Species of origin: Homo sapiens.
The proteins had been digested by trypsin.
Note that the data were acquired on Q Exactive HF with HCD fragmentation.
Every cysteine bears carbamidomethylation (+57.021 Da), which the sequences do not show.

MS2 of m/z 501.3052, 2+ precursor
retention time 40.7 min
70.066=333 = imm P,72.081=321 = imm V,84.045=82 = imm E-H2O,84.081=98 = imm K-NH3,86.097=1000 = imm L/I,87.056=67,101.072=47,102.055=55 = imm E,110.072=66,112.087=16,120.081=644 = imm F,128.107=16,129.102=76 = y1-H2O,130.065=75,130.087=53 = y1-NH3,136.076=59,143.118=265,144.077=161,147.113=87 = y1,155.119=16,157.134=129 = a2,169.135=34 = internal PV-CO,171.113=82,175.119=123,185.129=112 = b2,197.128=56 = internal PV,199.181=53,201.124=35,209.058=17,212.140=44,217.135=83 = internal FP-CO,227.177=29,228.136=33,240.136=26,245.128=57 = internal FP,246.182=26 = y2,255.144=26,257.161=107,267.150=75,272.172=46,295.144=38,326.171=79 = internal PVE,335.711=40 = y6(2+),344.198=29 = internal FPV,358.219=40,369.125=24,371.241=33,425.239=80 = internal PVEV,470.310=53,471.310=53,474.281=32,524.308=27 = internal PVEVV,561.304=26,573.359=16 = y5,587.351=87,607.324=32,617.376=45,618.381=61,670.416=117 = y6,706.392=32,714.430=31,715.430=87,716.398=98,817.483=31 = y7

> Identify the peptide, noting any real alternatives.
LAFPVEVVK - confident, 98%
Apparently also in the isolation window: GDLPFVVPR, 2+, precursor 500.29. Ions: 175.119 y1; 272.172 y2; 371.241 y3; 470.310 y4; 617.376 y5; 714.430 y6